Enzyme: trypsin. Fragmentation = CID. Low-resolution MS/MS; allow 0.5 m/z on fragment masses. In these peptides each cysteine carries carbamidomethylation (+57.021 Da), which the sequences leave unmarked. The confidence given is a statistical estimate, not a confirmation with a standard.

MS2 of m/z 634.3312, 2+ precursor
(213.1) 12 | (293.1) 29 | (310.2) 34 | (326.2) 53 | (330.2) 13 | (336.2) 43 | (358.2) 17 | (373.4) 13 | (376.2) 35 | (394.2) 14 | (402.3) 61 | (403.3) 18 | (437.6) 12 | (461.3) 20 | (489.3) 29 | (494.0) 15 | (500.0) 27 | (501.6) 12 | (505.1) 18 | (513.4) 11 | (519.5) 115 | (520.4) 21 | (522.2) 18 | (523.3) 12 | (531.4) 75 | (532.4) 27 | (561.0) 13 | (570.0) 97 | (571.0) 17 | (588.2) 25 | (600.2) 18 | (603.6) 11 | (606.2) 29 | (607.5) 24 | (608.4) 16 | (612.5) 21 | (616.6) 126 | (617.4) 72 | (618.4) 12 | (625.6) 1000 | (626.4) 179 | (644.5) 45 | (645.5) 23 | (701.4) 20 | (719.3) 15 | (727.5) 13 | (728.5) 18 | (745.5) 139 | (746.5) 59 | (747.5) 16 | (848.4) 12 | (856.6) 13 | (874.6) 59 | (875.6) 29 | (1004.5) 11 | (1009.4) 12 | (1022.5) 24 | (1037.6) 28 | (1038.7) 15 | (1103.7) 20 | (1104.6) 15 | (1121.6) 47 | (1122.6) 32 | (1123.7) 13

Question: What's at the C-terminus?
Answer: K, that is, lysine.

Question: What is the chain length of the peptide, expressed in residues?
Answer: Peptide length = 10 residues.

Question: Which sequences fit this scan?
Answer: ETYETIERVK
Conf.: 0.99

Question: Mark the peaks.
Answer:
b3-H2O: 376.2
y3: 402.3
y3 iso1: 403.3
y8^2+: 519.5
y4: 531.4
y4 iso1: 532.4
y9^2+: 570.0
b5-H2O: 606.2
parent-H2O^2+: 625.6
y5: 644.5
y5 iso1: 645.5
y6: 745.5
y6 iso1: 746.5
y7: 874.6
y7 iso1: 875.6
b8: 1022.5
y8: 1037.6
y8 iso1: 1038.7